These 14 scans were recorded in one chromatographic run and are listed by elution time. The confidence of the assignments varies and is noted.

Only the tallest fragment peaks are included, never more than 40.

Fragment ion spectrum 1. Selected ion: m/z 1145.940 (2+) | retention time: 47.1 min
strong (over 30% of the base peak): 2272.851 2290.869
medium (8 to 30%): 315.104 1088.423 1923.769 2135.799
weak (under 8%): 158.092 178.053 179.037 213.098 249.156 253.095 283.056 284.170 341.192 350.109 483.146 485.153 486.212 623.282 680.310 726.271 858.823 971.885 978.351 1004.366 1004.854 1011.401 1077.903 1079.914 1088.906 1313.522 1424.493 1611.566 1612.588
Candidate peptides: {"DHDDKDHDHHDEDHSDKH(cam)": "40%", "DHDDKDHDHHDEDH(cam)SDKH": "20%", "DHDDKDHDHHDEDHSDK(cam)H": "10%"}
Fragment matches, assuming the first:
y1: 213.098
b2: 253.095
y2: 341.192
b3-H2O: 350.109
b4: 483.146
y5: 680.310
b6: 726.271
b8: 978.351
y17-NH3^2+: 1079.914
y17^2+: 1088.423
y10: 1313.522
b13: 1611.566
y15: 1923.769
prec: 2290.869

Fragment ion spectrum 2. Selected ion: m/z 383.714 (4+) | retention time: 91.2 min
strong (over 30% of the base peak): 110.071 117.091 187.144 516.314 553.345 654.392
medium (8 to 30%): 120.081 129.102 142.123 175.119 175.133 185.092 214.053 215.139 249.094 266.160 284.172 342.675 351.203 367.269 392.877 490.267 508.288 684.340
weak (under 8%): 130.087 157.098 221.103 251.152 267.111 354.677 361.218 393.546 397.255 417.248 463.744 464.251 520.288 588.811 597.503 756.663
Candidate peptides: {"IIEHINKH(cam)ESVR": "75%"}
Fragment matches:
immonium H: 110.071
y1: 175.119
y5^2+: 342.675
y3: 361.218
y9^3+: 392.877
y7^2+: 463.744
y4: 490.267
y8^2+: 520.288
y9^2+: 588.811
y5: 684.340

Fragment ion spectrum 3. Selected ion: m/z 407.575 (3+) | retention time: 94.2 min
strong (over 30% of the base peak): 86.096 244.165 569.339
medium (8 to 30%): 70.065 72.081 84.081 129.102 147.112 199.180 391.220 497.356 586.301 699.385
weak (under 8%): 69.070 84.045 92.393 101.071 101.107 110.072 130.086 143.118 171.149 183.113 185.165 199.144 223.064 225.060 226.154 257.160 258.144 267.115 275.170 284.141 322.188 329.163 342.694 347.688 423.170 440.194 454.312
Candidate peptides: {"GAVVLPH(cam)GTGKK": "25%", "GAVVLPHGTGK(cam)K": "15%"}
Fragment matches, assuming the first:
immonium P: 70.065
immonium V: 72.081
immonium K-NH3: 84.081
immonium L/I: 86.096
a2: 101.071
immonium K: 101.107
immonium H: 110.072
y1-H2O: 129.102
y1-NH3: 130.086
y1: 147.112
int. VV-CO: 171.149
int. VV: 199.144
y6^2+: 342.694
y7^2+: 391.220

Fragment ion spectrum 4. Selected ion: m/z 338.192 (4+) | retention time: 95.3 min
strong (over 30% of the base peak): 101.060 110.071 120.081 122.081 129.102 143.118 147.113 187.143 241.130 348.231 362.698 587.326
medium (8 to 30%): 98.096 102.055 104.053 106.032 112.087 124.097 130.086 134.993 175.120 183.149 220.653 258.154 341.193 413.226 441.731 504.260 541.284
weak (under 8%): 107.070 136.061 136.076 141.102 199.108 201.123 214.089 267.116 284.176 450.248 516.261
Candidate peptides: {"TRPLSAHFVH(cam)K": "75%"}
Fragment matches:
immonium H: 110.071
immonium R-NH3: 112.087
immonium F: 120.081
y1-H2O: 129.102
y1-NH3: 130.086
y1: 147.113
b2-NH3: 241.130
b2: 258.154
y2: 341.193
y5^2+: 362.698
y7^2+: 441.731
y4: 587.326

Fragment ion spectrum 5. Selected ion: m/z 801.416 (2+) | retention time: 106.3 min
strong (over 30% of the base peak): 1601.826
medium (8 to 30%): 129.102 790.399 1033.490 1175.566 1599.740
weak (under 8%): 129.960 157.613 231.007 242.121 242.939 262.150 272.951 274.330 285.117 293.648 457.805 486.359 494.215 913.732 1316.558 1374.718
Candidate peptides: {"KAVQAAQDGQTLESR": "90%"}
Fragment matches:
y2: 262.150
y7: 790.399
y9: 1033.490
y11: 1175.566
prec: 1601.826

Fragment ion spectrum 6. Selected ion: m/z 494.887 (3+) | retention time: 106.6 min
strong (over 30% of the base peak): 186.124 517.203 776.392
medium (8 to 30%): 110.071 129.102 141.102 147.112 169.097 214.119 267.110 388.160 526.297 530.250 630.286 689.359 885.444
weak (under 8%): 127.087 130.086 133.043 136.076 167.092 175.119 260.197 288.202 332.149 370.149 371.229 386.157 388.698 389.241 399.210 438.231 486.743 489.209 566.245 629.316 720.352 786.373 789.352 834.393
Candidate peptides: {"(cam)-HHAYQC(cam)VMSHR": "25%", "HH(cam)AYQC(cam)VMSHR": "10%", "H(cam)HAYQC(cam)VMSHR": "5%"}
Fragment matches, assuming the first:
immonium H: 110.071
immonium C(cam): 133.043
immonium Y: 136.076
a1: 167.092
y1: 175.119
b2: 332.149
y3: 399.210
prec-NH3^3+: 489.209
y4: 530.250
b4: 566.245
y5: 629.316
y6: 789.352

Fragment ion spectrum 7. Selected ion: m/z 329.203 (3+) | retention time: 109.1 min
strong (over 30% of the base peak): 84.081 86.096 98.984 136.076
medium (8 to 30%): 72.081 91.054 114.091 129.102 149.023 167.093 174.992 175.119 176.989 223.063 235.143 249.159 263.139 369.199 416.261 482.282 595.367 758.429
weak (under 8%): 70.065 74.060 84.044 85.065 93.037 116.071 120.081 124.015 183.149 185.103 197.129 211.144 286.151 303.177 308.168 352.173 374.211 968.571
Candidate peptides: {"KVYLIH(cam)R": "90%"}
Fragment matches:
immonium V: 72.081
immonium K-NH3: 84.081
immonium L/I: 86.096
immonium Y: 136.076
y1: 175.119
y2^2+: 185.103
b2-NH3: 211.144
y2-NH3: 352.173
y2: 369.199
b3-NH3: 374.211
y3: 482.282
y4: 595.367
y5: 758.429

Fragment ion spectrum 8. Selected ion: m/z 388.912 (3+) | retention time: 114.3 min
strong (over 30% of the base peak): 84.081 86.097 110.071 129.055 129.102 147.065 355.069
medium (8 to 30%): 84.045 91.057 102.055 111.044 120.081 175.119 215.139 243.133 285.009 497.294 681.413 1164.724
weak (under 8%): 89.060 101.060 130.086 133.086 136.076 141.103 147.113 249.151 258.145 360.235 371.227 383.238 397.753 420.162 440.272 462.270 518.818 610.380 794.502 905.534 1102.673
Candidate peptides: {"KLELALHK(cam)R": "70%"}
Fragment matches:
immonium E-H2O: 84.045
immonium K-NH3: 84.081
immonium L/I: 86.097
immonium E: 102.055
immonium H: 110.071
y1: 175.119
y3^2+: 249.151
y2: 360.235
b3: 371.227
prec-NH3^3+: 383.238
y6^2+: 397.753
y7^2+: 462.270
y3: 497.294
y8^2+: 518.818
y4: 610.380
y5: 681.413
y6: 794.502
y7-H2O: 905.534
prec: 1164.724

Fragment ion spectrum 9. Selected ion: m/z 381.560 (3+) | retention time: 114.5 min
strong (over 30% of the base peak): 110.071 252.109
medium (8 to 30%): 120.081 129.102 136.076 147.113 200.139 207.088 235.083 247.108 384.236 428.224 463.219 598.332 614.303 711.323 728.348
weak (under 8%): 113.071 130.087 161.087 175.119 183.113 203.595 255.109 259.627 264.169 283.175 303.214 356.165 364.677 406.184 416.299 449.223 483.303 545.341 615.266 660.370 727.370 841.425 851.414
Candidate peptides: {"(cam)-RVAVDELKR": "60%"}
Fragment matches:
y1: 175.119
y3-NH3^2+: 200.139
y4-H2O^2+: 264.169
y2: 303.214
b3: 384.236
y3: 416.299
b4: 483.303
y4: 545.341
b5: 598.332
y5: 660.370
b6: 727.370

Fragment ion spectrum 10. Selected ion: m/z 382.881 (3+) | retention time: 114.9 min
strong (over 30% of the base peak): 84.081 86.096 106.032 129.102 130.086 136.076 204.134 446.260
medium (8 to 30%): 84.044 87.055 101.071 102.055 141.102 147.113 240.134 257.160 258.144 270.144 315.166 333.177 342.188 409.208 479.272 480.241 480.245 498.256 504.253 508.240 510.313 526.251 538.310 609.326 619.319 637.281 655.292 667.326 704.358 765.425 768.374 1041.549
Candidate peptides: {"NARPVYLE(cam)K": "75%"}
Fragment matches:
immonium K-NH3: 84.081
immonium L/I: 86.096
a1: 87.055
y1-H2O: 129.102
y1-NH3: 130.086
immonium Y: 136.076
y1: 147.113
y2-H2O: 315.166
y2: 333.177
b3: 342.188
y3: 446.260
a5: 510.313
b5: 538.310
y4: 609.326

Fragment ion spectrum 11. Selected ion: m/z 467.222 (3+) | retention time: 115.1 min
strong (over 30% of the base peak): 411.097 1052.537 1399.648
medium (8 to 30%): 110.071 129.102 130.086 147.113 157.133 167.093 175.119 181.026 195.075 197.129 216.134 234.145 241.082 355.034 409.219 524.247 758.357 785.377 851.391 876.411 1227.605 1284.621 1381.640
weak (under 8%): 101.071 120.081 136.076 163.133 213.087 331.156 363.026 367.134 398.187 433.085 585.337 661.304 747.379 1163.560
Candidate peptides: {"DGH(cam)FKPHDFSR": "40%", "(cam)-DGHFKPHDFSR": "25%", "D(cam)GHFKPHDFSR": "5%"}
Fragment matches, assuming the first:
immonium H: 110.071
immonium F: 120.081
y1: 175.119
y5^2+: 331.156
b3: 367.134
y3: 409.219
y4: 524.247
y5: 661.304
y6: 758.357
b7: 876.411
y9: 1227.605
y10: 1284.621
prec: 1399.648

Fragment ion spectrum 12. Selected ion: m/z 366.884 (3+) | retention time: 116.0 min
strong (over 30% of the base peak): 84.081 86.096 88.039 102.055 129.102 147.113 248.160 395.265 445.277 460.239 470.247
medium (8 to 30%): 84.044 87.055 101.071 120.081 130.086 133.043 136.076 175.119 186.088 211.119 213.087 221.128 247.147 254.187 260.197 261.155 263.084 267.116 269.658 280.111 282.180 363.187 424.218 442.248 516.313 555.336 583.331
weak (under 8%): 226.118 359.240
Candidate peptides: {"(cam)-ARANLAANLK": "35%"}
Fragment matches:
immonium K-NH3: 84.081
immonium L/I: 86.096
immonium N: 87.055
a1: 101.071
y1-H2O: 129.102
y1-NH3: 130.086
y1: 147.113
y2: 260.197
y4: 445.277
b4: 470.247
y5: 516.313
a5: 555.336
b5: 583.331

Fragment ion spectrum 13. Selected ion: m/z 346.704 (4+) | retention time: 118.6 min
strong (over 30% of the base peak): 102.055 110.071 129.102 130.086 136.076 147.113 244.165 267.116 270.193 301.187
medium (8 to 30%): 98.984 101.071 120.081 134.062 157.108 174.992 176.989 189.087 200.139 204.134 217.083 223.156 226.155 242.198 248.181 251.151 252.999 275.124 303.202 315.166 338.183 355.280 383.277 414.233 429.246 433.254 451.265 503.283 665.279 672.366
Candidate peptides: {"RIISEIDK(cam)QPK": "45%", "RIISEID(cam)KQPK": "5%"}
Fragment matches, assuming the first:
immonium Q: 101.071
immonium E: 102.055
y1-H2O: 129.102
y1-NH3: 130.086
y1: 147.113
y2-H2O: 226.155
a2: 242.198
y2: 244.165
b2: 270.193
a3: 355.280
b3: 383.277
b7^2+: 414.233
y5: 672.366

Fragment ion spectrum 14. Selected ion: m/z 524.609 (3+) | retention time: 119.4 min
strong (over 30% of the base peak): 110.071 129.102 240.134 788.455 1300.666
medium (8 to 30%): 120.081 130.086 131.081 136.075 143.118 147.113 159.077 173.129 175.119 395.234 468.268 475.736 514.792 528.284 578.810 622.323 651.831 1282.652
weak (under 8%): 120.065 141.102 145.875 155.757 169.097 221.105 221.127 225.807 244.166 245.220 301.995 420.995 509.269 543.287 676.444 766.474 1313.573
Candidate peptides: {"ASIGSTSSDK(cam)IGHVR": "55%", "ASIGSTSSDKIGH(cam)VR": "15%"}
Fragment matches, assuming the first:
immonium H: 110.071
a2: 131.081
b2: 159.077
y1: 175.119
a3: 244.166
y4: 468.268
y9^2+: 528.284
y10^2+: 578.810
y11^2+: 622.323
y6: 766.474
y12-H2O: 1282.652
y12: 1300.666

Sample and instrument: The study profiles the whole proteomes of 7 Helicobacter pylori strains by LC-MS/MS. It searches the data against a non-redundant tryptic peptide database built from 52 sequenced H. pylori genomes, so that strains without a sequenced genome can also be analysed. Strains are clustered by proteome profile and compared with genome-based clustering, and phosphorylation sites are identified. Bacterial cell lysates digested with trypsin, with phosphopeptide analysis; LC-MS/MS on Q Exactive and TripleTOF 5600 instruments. Experimental condition: organism: Helicobacter pylori. Proteolytic enzyme: trypsin.